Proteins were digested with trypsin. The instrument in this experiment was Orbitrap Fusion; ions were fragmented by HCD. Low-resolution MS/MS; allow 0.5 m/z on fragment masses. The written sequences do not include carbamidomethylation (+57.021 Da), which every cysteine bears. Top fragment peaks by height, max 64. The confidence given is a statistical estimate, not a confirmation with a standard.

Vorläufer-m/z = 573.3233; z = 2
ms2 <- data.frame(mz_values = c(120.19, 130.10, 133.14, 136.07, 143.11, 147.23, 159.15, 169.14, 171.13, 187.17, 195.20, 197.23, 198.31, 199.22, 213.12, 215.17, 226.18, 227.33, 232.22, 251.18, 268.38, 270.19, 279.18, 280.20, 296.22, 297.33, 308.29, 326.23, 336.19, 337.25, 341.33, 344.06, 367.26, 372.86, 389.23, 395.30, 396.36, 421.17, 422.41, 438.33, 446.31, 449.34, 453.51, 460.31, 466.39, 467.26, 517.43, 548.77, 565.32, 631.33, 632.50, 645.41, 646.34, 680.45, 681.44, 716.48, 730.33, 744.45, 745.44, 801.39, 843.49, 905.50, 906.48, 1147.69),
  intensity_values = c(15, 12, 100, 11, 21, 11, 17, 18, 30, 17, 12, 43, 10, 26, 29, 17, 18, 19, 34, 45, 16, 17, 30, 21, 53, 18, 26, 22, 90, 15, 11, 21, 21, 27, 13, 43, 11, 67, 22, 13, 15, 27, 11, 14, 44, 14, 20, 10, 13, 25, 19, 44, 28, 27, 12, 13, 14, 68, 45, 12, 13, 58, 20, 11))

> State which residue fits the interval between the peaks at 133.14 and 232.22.
The gap amounts to 99.08; the matching residue is valine (V) at residue mass 99.07.

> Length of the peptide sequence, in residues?
Residue count: 11.

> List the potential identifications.
- MFGIPVVVAVN (confidence 99%)

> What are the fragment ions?
m/z 120.19: F immonium
m/z 133.14: y1
m/z 215.17: y2-NH3
m/z 232.22: y2
m/z 251.18: a2
m/z 279.18: b2
m/z 308.29: a3
m/z 336.19: b3
m/z 449.34: b4
m/z 645.41: b6
m/z 680.45: y7-NH3
m/z 681.44: y7-NH3+i
m/z 716.48: a7
m/z 744.45: b7
m/z 843.49: b8